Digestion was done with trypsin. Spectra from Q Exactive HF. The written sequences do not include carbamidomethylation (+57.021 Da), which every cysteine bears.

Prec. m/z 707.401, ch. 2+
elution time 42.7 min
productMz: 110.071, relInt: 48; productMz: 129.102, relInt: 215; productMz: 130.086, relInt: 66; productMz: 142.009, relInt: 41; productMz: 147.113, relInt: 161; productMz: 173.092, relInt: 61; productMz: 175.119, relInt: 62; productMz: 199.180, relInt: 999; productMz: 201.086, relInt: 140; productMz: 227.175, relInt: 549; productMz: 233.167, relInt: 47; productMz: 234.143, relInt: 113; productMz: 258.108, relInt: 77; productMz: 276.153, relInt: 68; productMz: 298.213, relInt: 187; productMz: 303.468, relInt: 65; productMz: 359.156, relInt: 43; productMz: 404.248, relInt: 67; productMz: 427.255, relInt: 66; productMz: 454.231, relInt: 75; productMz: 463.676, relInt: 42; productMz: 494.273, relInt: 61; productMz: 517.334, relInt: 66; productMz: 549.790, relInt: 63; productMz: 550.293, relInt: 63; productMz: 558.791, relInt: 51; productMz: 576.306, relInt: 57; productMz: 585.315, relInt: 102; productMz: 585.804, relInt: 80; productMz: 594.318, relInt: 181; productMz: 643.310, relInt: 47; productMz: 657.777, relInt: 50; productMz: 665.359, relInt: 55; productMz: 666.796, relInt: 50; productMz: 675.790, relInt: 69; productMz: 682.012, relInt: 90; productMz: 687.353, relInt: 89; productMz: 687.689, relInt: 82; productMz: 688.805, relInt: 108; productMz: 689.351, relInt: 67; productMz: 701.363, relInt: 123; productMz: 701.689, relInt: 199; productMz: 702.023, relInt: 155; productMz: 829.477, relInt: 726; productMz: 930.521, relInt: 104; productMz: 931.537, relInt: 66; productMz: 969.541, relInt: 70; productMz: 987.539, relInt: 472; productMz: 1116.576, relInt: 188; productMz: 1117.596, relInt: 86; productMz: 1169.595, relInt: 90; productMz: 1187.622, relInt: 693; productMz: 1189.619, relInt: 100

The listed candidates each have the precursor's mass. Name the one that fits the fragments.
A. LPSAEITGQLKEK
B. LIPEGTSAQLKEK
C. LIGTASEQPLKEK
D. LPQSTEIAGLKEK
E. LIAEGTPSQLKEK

E = LIAEGTPSQLKEK. Matched b and y fragment ions: 4 for A, 7 for B, 7 for C, 4 for D and 16 for E.

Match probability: 0.99
Fragment assignments: y1-H2O = 129.102, y1-NH3 = 130.086, y1 = 147.113, int. AE-CO = 173.092, a2 = 199.180, int. AE = 201.086, b2 = 227.175, int. AEG = 258.108, y2 = 276.153, b3 = 298.213, int. AEGT = 359.156, y3 = 404.248, b4 = 427.255, y9^2+ = 494.273, y4 = 517.334, y10-H2O^2+ = 549.790, y10-NH3^2+ = 550.293, y10^2+ = 558.791, b6 = 585.315, y11-NH3^2+ = 585.804, y11^2+ = 594.318, y7 = 829.477, y8 = 930.521, y9-H2O = 969.541, y9 = 987.539, y10 = 1116.576, y11-H2O = 1169.595, y11 = 1187.622